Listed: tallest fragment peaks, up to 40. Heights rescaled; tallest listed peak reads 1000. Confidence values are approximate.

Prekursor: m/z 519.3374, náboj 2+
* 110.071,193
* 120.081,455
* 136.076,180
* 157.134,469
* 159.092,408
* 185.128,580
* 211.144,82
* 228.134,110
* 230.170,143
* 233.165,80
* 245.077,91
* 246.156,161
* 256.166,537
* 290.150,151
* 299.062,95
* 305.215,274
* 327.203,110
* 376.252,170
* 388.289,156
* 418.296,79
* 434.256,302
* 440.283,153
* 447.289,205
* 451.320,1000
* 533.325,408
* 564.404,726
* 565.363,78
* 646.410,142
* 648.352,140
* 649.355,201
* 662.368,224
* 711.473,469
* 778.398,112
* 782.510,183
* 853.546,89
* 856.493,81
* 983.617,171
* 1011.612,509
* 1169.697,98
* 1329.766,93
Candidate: ALAAFLK(tmtpro)
Estimated probability: 98%
Modified residues: a TMTpro tag on K7
Chemical formula: C44[13C]7H85N9[15N]2O11
Calculated mass: 1036.6606 Da
Precursor mass error: -0.3 ppm
Explained intensity: 51%
Bonds covered: 5 of 6
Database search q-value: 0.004
Neutral mass: 1036.660 Da
What each peak is: imm F = 120.081, a2 = 157.134, b2 = 185.128, b3 = 256.166, internal-AAF = 290.150, cleaved tag = 305.215, b4 = 327.203, y1 = 451.320, y2 = 564.404, y3 = 711.473, y4 = 782.510, y5 = 853.546

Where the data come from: Sample: Rattus norvegicus. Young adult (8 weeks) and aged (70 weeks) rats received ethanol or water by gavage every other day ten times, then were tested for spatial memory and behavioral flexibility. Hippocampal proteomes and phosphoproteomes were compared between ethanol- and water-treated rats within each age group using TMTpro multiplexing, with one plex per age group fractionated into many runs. Conditions of this sample: material: hippocampus; time: young adult (8 weeks old at start); tmt mix: ethanol gavage and water gavage rats; fraction: 14. For digestion, trypsin was used. The instrument in this experiment was Q Exactive HF.